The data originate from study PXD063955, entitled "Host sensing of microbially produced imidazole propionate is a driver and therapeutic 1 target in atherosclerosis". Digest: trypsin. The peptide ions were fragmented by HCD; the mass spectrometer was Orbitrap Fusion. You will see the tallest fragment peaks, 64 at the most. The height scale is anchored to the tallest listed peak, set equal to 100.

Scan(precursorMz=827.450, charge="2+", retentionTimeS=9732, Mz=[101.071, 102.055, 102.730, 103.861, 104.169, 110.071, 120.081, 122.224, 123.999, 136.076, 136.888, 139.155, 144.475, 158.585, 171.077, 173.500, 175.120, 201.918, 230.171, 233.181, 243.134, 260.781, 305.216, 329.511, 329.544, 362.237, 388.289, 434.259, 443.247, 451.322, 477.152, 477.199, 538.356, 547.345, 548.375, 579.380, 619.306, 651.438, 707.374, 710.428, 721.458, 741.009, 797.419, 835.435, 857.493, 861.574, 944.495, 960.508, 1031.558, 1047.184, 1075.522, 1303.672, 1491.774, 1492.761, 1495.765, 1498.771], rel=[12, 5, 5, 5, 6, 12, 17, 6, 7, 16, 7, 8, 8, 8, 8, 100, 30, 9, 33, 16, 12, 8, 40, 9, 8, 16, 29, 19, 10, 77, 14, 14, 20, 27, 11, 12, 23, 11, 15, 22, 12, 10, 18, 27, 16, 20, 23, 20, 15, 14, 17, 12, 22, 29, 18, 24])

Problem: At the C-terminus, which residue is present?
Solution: Lysine (K).

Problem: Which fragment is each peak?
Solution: 101.07 [immonium Q]; 120.08 [immonium F]; 305.22 [intact tag]; 362.24 [b(1)]; 451.32 [y(1)]; 579.38 [y(2)]; 710.43 [y(3)]; 797.42 [b(5)]; 857.49 [y(4)]; 944.50 [b(6)]; 1031.56 [y(6)]; 1075.52 [b(7)]

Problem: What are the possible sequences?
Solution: [TMTpro]-GNFSSFMQK[TMTpro]
Certainty: 0.99
Runners-up: none found

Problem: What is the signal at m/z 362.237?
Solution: At m/z 362.237 the ion is b(1), which denotes the first residue (G), charge 1+.

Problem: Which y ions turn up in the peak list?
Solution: y1, y2, y3, y4 and y6.

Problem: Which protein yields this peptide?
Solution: Glutamine--fructose-6-phosphate aminotransferase [isomerizing] 1 (Gfpt1, P47856), residues 335 to 343.